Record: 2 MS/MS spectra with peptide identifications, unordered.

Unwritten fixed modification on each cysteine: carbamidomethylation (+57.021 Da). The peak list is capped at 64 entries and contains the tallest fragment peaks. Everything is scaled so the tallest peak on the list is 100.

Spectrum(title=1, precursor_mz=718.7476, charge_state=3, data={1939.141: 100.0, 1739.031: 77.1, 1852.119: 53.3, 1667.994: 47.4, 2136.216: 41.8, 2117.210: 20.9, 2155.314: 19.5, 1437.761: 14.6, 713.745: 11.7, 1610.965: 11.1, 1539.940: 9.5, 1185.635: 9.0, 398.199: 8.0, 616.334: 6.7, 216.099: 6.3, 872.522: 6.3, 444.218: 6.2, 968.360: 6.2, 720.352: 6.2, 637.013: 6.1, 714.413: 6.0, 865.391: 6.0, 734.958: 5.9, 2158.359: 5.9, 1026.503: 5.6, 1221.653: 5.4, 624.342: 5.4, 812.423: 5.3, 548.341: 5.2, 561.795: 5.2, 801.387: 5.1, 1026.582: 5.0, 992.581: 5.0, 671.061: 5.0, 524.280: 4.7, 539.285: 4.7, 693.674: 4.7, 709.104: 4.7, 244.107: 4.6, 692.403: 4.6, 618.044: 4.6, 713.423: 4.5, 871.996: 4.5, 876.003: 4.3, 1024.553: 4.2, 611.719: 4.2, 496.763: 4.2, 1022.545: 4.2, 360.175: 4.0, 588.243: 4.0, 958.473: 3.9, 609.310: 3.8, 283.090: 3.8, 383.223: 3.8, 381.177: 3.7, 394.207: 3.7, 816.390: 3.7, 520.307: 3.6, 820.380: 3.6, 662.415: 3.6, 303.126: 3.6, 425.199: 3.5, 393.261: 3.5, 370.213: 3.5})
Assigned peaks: 216.099 b2+ | 303.126 b3+ | 398.199 b4-H2O+ | 548.341 y8++ | 618.044 y16+++ | 734.958 y11++ | 816.390 b9-NH3+ | 1539.940 y12+ | 1610.965 y13+ | 1667.994 y14+ | 1739.031 y15+ | 1852.119 y16+ | 1939.141 y17+
Ranked matches: {"NTSLAGAAFLLLCLLHKRR": "90%"}

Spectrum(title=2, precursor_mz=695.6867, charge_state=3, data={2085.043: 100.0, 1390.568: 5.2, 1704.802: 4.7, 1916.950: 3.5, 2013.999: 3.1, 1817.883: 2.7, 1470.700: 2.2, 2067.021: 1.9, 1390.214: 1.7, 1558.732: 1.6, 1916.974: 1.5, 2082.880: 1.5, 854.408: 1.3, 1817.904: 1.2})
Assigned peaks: 1470.700 y12+ | 1704.802 y14+ | 1817.883 y15+ | 1916.950 y16+ | 2013.999 y17+ | 2085.043 parent+
Ranked matches: {"APVIFSHSSAYSLCPHRR": "90%"}

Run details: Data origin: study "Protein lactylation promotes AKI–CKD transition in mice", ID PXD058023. Organism(s): Mus musculus. Experimental condition: material: kidney. Digestion enzyme: trypsin. Instrument for these spectra: timsTOF Pro. The software merged each recognised isotope cluster into one peak at charge 1.